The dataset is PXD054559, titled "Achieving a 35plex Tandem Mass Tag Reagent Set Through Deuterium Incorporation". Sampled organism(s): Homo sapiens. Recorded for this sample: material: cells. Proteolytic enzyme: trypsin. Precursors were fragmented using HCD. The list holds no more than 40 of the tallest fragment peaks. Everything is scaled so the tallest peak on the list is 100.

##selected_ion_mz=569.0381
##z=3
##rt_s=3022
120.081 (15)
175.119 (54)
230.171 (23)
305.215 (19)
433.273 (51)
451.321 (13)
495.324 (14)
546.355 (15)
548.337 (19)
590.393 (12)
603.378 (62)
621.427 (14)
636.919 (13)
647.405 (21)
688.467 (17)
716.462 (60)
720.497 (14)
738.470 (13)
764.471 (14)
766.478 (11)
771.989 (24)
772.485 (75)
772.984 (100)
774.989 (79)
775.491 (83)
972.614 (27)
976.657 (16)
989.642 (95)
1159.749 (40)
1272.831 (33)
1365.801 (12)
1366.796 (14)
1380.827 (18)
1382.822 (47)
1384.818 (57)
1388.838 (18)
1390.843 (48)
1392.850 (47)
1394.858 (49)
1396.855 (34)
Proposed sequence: (tmtpro)-QLGLPTALK(tmtpro)R - near certain, 99%
Calculated mass: 1704.0907 Da | Bond coverage: 6 of 9 | Protein match: mRNA turnover protein 4 homolog (MRTO4, Q9UKD2)
Fragment annotation: y6 989.642, b3 603.378, b4 716.462, y1 175.119, b1 433.273, y8 1159.749, y9 1272.831, y6-NH3 972.614, cleaved tag 305.215, a4 688.467, b2 546.355, y6 2+ 495.324, y3 720.497, y9 2+ 636.919, y2-NH3 590.393